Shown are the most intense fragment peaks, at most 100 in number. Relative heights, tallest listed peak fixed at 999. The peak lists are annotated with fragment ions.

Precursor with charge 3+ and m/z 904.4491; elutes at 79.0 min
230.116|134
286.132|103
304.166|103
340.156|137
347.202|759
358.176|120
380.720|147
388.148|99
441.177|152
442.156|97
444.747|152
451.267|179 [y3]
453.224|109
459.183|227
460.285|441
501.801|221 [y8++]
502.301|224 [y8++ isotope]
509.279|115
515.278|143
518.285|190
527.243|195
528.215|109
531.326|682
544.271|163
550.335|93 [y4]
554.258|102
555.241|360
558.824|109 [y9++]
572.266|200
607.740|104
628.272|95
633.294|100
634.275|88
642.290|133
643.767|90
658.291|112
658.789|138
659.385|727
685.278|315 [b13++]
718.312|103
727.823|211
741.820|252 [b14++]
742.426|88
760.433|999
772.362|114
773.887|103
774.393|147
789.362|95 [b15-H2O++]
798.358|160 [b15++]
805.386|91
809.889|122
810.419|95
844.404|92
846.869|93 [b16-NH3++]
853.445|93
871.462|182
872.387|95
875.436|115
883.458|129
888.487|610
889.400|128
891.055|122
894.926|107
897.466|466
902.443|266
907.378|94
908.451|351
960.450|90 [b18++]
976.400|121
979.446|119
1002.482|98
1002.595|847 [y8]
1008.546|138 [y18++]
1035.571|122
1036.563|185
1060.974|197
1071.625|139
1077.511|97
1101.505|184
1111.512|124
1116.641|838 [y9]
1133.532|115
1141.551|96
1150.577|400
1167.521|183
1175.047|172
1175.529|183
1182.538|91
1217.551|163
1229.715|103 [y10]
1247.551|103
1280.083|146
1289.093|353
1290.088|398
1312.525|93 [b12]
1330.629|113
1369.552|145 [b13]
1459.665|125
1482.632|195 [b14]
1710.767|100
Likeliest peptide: EDHGQESSLDDVGLLNPIELVLYR (prob. 0.85)
Calculated mass: 2710.3450 Da | Share of listed intensity explained: 21% | Bond coverage: 9 of 23 | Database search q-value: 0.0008 | Precursor neutral mass: 2710.325 Da

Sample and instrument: The biological material was derived from Arabidopsis thaliana. For digestion, trypsin was used. Source instrument: maXis.